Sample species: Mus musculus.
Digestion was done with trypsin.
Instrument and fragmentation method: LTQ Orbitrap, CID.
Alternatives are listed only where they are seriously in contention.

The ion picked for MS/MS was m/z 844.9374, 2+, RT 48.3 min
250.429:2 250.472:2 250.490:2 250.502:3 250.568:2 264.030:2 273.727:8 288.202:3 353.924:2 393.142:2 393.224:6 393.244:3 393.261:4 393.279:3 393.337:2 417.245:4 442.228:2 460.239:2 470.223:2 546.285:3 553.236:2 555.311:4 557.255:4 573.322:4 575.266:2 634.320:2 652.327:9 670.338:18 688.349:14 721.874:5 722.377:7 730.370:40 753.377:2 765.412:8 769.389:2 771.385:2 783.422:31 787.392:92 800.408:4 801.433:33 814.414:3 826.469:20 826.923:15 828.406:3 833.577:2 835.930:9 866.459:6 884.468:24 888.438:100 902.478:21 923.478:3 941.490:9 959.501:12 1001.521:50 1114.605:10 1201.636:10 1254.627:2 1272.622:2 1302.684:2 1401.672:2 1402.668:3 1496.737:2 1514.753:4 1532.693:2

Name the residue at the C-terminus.
Arginine [R].

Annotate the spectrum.
ion	m/z
y2	288.202
y3	417.245
y4	546.285
y6	730.370
y7	787.392
y8	888.438
y9	1001.521
y10	1114.605
y11	1201.636
y12	1302.684
b6	575.266
b7	688.349
b8	801.433
b9	902.478
b10	959.501
b13	1272.622
b14	1401.672
b15	1514.753
y14-H2O 2+	721.874
b5-H2O	470.223
b6-H2O	557.255
b7-H2O	670.338
b8-H2O	783.422
b9-H2O	884.468
b10-H2O	941.490
b13-H2O	1254.627
b15-H2O	1496.737
parent-H2O 2+	835.930
y14-H2O 2+ isotope	722.377
b14 isotope	1402.668

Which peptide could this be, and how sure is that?
LDTGTSLITGPSEEIR (confidence 0.99)

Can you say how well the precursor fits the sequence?
m/z calculated: 844.9387. Resulting error: -1.5 ppm.

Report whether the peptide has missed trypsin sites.
Zero missed sites.

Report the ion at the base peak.
Assignment for m/z 888.438: y8, i.e. the last 8 residues (TGPSEEIR), charge 1+.